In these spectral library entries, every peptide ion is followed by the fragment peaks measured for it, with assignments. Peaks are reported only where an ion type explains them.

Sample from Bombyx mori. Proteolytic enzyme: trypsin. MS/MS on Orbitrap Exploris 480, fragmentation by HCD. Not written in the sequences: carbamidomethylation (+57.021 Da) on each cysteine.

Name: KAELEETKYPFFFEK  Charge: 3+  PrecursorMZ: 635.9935
peak_mz=183.113 | RelativeIntensity=8 | annotation=b2-NH3
peak_mz=200.139 | RelativeIntensity=8 | annotation=b2
peak_mz=201.087 | RelativeIntensity=13 | annotation=int AE
peak_mz=215.139 | RelativeIntensity=8 | annotation=int EL-CO
peak_mz=217.133 | RelativeIntensity=19 | annotation=int PF-CO
peak_mz=230.150 | RelativeIntensity=16 | annotation=int TK
peak_mz=243.135 | RelativeIntensity=9 | annotation=int EL
peak_mz=245.129 | RelativeIntensity=20 | annotation=int PF
peak_mz=258.145 | RelativeIntensity=16 | annotation=y2-H2O
peak_mz=267.149 | RelativeIntensity=7 | annotation=int FF-CO
peak_mz=276.156 | RelativeIntensity=12 | annotation=y2
peak_mz=295.145 | RelativeIntensity=9 | annotation=int FF
peak_mz=392.198 | RelativeIntensity=25 | annotation=b7-H2O++
peak_mz=407.710 | RelativeIntensity=18 | annotation=y6++
peak_mz=423.225 | RelativeIntensity=22 | annotation=y3
peak_mz=570.294 | RelativeIntensity=23 | annotation=y4
peak_mz=571.306 | RelativeIntensity=14 | annotation=b5
peak_mz=668.311 | RelativeIntensity=11 | annotation=int PFFFE
peak_mz=683.327 | RelativeIntensity=7 | annotation=b6-NH3
peak_mz=700.354 | RelativeIntensity=15 | annotation=b6
peak_mz=717.364 | RelativeIntensity=19 | annotation=y5
peak_mz=783.386 | RelativeIntensity=10 | annotation=b7-H2O
peak_mz=801.403 | RelativeIntensity=18 | annotation=b7
peak_mz=814.415 | RelativeIntensity=100 | annotation=y6
peak_mz=929.494 | RelativeIntensity=14 | annotation=b8
peak_mz=977.481 | RelativeIntensity=32 | annotation=y7
Reliability: 99%